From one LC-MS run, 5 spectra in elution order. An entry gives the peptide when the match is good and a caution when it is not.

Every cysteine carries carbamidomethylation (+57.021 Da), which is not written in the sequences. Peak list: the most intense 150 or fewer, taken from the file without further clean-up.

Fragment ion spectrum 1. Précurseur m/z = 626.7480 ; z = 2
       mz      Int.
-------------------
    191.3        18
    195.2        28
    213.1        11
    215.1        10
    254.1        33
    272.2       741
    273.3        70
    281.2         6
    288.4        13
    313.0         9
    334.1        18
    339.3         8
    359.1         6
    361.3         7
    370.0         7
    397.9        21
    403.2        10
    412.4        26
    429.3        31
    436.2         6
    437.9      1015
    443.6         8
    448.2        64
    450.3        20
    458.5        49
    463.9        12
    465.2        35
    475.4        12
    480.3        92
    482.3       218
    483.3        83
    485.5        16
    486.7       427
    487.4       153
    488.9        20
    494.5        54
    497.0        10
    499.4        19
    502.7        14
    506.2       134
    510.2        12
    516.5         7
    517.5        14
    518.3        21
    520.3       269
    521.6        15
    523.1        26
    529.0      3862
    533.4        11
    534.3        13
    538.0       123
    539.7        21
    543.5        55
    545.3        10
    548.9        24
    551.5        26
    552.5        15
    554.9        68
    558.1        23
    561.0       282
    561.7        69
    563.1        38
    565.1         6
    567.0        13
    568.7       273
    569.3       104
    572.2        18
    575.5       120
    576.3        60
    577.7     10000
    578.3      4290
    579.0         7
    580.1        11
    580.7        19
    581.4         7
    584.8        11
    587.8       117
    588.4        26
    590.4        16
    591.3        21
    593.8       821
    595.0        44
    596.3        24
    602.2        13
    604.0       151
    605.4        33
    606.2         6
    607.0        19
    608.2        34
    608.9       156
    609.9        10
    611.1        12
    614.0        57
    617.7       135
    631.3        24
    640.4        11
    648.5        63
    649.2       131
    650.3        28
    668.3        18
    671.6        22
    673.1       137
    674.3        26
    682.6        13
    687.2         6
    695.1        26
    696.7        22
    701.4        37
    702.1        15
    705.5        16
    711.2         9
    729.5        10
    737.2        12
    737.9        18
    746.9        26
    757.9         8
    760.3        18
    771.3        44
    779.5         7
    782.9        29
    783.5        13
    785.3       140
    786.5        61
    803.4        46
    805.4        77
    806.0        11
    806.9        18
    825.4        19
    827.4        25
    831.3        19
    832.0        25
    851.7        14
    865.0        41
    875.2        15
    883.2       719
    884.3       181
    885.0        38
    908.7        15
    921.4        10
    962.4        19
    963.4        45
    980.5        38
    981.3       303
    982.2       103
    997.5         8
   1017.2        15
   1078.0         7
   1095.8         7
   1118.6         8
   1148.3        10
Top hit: S[Phospho]LS[Phospho]RS[Phospho]PLPR [very likely]
Elemental formula: C43H80N15O22P3; Protein's organism: Mus musculus; Order not shown by the fragments: S1-L2, S3-S5, P6-L7, P8-R9
Peak annotations: 272.2 = y2, 437.9 = y7-H3PO4^2, 482.3 = y4, 483.3 = y4 iso1, 486.7 = y7^2, 577.7 = prec-H3PO4^2, 883.2 = b7-H3PO4, 884.3 = b7-H3PO4 iso1, 981.3 = b7, 982.2 = b7 iso1

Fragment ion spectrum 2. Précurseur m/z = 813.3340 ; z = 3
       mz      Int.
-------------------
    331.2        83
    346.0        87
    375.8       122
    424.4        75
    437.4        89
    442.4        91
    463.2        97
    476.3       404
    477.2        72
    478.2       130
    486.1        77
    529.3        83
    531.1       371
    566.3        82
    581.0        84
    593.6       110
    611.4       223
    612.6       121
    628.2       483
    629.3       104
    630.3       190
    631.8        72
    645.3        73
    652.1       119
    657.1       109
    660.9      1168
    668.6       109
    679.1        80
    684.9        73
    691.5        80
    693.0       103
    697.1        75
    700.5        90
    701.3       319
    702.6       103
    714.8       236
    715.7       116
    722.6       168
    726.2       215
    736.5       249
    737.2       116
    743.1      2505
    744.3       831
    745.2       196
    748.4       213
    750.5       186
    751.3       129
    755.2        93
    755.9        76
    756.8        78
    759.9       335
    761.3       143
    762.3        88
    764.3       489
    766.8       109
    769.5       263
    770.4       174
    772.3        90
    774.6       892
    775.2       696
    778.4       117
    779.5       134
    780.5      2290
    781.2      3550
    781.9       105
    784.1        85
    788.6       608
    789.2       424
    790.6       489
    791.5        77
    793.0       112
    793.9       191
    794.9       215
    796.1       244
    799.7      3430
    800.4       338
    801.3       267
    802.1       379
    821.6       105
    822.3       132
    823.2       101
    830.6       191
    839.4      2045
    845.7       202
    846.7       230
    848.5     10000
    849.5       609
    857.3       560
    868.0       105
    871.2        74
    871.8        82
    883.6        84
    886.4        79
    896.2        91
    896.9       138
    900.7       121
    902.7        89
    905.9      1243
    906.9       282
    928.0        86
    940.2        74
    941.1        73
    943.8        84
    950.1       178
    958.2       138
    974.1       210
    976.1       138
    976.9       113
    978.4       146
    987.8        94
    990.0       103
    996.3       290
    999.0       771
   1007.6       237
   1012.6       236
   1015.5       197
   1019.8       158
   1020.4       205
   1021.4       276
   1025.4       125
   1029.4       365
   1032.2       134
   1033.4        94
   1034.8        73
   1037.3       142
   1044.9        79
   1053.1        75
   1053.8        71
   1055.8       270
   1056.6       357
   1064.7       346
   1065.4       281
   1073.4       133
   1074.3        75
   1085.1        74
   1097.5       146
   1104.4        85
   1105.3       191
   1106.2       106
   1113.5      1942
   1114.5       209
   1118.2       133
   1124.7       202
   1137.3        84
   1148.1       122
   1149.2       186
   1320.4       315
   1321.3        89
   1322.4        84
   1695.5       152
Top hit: LVNDWDPPT[Phospho]PARS[Phospho]QTNTAS[Phospho]K [long shot]; or LVNDWDPPT[Phospho]PARSQT[Phospho]NTAS[Phospho]K [long shot]; or LVNDWDPPT[Phospho]PARSQTNT[Phospho]AS[Phospho]K [long shot]; or LVNDWDPPT[Phospho]PARS[Phospho]QTNT[Phospho]ASK [long shot]
Same sequence; the site is what is uncertain.
Peak annotations under the best match: 628.2 = b5, 629.3 = b5 iso1, 660.9 = y11^2, 701.3 = y6, 799.7 = y13^2 or y14-H3PO4^2, 839.4 = y14-H2O^2, 848.5 = y14^2, 905.9 = y15^2, 996.3 = y8, 999.0 = y16^2, 1007.6 = y17-H3PO4^2, 1020.4 = b9-H3PO4, 1056.6 = y17^2, 1064.7 = y18-H3PO4^2, 1113.5 = y18^2, 1320.4 = y11, 1321.3 = y11 iso1

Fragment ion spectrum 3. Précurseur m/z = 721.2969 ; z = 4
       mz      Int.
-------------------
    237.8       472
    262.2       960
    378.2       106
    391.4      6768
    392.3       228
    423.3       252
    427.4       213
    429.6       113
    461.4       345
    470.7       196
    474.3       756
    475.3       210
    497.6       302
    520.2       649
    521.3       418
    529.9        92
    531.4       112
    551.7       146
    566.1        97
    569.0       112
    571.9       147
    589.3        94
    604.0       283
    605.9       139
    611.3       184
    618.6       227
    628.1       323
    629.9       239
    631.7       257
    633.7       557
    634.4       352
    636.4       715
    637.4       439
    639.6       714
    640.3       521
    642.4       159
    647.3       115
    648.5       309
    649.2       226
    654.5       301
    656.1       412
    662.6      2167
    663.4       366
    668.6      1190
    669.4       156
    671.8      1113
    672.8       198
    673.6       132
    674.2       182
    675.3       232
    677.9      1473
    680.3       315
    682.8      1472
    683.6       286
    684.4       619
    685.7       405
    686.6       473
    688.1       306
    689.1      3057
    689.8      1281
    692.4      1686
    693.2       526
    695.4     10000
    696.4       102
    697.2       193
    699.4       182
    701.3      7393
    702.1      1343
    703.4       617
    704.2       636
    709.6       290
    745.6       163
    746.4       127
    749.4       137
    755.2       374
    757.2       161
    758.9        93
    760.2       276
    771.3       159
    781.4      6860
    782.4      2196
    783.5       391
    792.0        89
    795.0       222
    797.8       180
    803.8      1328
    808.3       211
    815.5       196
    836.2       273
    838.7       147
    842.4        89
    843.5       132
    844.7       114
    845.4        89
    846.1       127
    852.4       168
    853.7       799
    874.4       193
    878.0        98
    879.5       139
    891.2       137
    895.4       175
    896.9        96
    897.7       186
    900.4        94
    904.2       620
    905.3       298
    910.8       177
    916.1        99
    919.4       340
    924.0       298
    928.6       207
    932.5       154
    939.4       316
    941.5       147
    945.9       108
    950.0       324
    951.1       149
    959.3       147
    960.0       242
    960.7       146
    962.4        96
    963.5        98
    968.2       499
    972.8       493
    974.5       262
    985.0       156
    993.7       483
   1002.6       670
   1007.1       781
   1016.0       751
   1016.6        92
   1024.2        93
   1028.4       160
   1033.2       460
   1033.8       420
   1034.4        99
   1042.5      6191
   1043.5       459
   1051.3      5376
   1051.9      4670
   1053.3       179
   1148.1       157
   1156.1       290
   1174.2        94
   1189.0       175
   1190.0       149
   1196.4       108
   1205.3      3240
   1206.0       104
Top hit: S[Phospho]RSRS[Phospho]PT[Phospho]PPSAAGLGS[Phospho]NSAPPIPDSR [long shot]; or SRS[Phospho]RS[Phospho]PT[Phospho]PPSAAGLGS[Phospho]NSAPPIPDSR [long shot]; or SRSRS[Phospho]PT[Phospho]PPS[Phospho]AAGLGS[Phospho]NSAPPIPDSR [long shot]; or S[Phospho]RS[Phospho]RSPT[Phospho]PPSAAGLGS[Phospho]NSAPPIPDSR [long shot]
Same sequence; the site is what is uncertain.
Peak annotations under the best match: 262.2 = y2, 391.4 = y7^2, 474.3 = y4, 475.3 = y4 iso1, 633.7 = b11-H3PO4^2, 636.4 = b5-H3PO4, 671.8 = b18-H2O^3, 677.9 = b18^3, 682.8 = b11^2, 684.4 = y6, 701.3 = b19^3 or b20-H3PO4^3, 781.4 = y7, 782.4 = y7 iso1, 939.4 = y9, 1002.6 = b19-H3PO4^2, 1016.0 = b18^2, 1042.5 = b19-H2O^2, 1051.3 = b19^2 or b20-H3PO4^2, 1156.1 = b22-H3PO4^2, 1205.3 = b22^2

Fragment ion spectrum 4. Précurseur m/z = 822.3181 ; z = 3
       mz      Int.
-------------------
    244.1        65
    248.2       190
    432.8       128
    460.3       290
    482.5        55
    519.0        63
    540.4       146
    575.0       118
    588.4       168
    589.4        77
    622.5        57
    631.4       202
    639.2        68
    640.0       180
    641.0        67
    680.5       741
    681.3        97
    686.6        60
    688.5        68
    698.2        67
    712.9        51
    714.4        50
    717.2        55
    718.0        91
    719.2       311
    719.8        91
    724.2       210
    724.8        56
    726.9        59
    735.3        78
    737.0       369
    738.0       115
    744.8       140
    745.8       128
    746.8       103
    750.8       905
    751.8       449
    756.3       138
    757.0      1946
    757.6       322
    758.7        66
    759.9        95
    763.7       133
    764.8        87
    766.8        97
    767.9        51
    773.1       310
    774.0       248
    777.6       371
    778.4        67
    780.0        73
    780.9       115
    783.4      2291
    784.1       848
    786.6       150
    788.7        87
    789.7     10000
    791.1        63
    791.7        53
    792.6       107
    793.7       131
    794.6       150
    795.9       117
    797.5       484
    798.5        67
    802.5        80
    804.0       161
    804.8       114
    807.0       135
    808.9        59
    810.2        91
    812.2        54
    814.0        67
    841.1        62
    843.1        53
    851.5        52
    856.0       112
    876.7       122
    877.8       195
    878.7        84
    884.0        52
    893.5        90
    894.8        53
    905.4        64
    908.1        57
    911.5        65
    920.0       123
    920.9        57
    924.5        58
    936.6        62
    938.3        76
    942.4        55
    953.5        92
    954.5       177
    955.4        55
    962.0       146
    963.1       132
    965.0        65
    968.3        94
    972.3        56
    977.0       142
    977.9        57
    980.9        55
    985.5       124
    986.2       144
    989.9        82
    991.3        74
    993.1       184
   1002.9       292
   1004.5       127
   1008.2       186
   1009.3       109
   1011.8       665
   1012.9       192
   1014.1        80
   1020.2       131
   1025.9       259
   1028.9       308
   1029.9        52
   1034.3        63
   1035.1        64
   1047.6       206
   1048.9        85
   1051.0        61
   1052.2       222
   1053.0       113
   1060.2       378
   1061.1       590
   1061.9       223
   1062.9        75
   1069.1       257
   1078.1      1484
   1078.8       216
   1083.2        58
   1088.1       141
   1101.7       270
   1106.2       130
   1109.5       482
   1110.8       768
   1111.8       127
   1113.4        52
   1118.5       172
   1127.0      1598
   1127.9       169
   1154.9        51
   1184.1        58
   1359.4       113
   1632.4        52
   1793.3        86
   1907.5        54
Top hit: VISDS[Phospho]ES[Phospho]DIGGS[Phospho]DVEFKPDTK [likely]; or VIS[Phospho]DS[Phospho]ESDIGGS[Phospho]DVEFKPDTK [long shot]; or VIS[Phospho]DSES[Phospho]DIGGS[Phospho]DVEFKPDTK [long shot]
Same sequence; the site is what is uncertain.
Protein's organism: Mus musculus
Peak annotations under the best match: 460.3 = y4, 631.4 = y12-H3PO4^2, 680.5 = y12^2, 719.2 = y19-H3PO4^3, 737.0 = y13^2, 757.0 = y20-H3PO4^3, 783.4 = y20-H2O^3, 789.7 = prec-H3PO4^3, 1002.9 = b18-H3PO4^2, 1025.9 = y17^2, 1052.2 = b18^2, 1060.2 = b19-H3PO4^2, 1078.1 = y19-H3PO4^2, 1078.8 = y9, 1109.5 = b19^2, 1110.8 = b20-H3PO4^2, 1127.0 = y19^2

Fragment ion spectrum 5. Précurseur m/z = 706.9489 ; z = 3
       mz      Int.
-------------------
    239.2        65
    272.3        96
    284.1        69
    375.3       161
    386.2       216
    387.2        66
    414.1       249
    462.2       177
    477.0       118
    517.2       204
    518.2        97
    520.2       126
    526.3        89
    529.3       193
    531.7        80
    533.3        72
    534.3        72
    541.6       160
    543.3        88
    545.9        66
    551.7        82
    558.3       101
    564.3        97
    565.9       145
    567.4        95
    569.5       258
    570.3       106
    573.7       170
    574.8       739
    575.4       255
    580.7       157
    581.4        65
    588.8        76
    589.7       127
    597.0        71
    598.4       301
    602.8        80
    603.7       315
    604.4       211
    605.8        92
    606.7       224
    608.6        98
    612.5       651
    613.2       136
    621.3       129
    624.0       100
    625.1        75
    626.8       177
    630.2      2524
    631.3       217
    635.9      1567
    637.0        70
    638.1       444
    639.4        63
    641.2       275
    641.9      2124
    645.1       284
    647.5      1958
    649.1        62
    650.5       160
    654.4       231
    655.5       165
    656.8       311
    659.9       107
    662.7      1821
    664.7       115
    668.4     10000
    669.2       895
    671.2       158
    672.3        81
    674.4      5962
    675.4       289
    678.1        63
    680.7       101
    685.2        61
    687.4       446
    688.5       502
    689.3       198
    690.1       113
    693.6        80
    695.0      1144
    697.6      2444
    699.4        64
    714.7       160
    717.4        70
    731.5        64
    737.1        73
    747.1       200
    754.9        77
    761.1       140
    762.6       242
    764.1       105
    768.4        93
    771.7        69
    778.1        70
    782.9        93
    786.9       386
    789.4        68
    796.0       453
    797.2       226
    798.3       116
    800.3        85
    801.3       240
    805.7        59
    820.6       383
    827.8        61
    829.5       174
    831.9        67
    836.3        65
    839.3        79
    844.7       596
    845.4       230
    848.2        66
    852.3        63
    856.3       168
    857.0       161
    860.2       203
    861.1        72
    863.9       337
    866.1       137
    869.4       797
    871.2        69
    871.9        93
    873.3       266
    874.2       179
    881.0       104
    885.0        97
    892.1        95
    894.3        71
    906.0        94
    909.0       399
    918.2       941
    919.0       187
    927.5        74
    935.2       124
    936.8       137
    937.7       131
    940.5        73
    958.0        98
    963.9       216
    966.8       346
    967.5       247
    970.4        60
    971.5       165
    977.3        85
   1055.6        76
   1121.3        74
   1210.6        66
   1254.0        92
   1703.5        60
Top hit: WPFSGKTS[Phospho]PSS[Phospho]S[Phospho]PASLSR [long shot]; or WPFSGKTS[Phospho]PS[Phospho]SS[Phospho]PASLSR [long shot]; or WPFSGKT[Phospho]SPSS[Phospho]S[Phospho]PASLSR [long shot]; or WPFSGKT[Phospho]S[Phospho]PSSS[Phospho]PASLSR [long shot]
Same sequence; the site is what is uncertain.
Peak annotations under the best match: 517.2 = y9-H2O^2, 574.8 = y10^2, 630.2 = y6, 631.3 = y6 iso1, 645.1 = y17^3, 674.4 = prec-H3PO4^3, 796.0 = y15-H3PO4^2, 801.3 = y14^2, 844.7 = y15^2, 863.9 = b15-H2O^2, 869.4 = y16-H3PO4^2, 918.2 = y17-H3PO4^2 or y16^2, 963.9 = b17-H2O^2, 966.8 = y17^2

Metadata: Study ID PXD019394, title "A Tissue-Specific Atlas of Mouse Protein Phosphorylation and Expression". The biological source of the sample is Mus musculus. Tissue protein extracts separated by SDS-PAGE (65 µg), gel slices digested in-gel with trypsin; phosphopeptides enriched by SCX fractionation and IMAC; LC-MS/MS on LTQ-Velos-Orbitrap. Sample conditions: run type: fraction series; material: testis; extract: phosphopeptides, SCX-IMAC enrichment; fraction: 2. The digestion used trypsin. MS2 fragmentation method: CID. Low-resolution MS/MS; allow 0.5 m/z on fragment masses.